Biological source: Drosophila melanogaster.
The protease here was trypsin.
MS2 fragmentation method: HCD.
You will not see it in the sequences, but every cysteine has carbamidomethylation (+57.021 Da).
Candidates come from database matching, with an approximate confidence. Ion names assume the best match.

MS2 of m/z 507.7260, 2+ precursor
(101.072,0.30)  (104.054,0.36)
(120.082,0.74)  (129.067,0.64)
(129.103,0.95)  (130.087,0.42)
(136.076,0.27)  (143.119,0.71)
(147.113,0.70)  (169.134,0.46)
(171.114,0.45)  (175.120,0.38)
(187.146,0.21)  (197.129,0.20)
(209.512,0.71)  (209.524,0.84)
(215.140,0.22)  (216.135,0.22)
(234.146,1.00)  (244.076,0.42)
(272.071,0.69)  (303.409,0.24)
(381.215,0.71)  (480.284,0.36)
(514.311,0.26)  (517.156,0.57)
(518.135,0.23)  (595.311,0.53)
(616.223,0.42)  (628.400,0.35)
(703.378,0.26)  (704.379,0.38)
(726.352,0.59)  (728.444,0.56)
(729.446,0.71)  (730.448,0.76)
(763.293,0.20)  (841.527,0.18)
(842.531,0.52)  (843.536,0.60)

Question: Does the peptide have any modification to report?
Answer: None.

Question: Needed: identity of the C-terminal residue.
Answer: K = lysine.

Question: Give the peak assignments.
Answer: 147.113 is y1 | 234.146 is y2 | 381.215 is y3 | 480.284 is y4 | 595.311 is y5 | 726.352 is y6 | 129.103 is y1-H2O | 130.087 is y1-NH3 | 216.135 is y2-H2O | 272.071 is b2-NH3 | 517.156 is b4-H2O | 518.135 is b4-NH3 | 616.223 is b5-H2O | 763.293 is b6-H2O | 101.072 is a1 | 104.054 is immonium M | 120.082 is immonium F

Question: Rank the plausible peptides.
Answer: {"QCMDVFSK": "near certain, 99%"}

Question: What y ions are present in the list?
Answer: y1, y2, y3, y4, y5 and y6.

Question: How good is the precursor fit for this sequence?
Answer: With a calculated m/z of 507.7228, the error comes to +6.3 ppm.

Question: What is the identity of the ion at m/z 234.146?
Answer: At m/z 234.146: y2, corresponding to the last 2 residues (SK), charge 1+.

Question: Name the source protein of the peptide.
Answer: Serine protease K12H4.7 (Dmel\CG9953, Q9VS02), residues 402 to 409 (not unique: other genes encoding it, 1).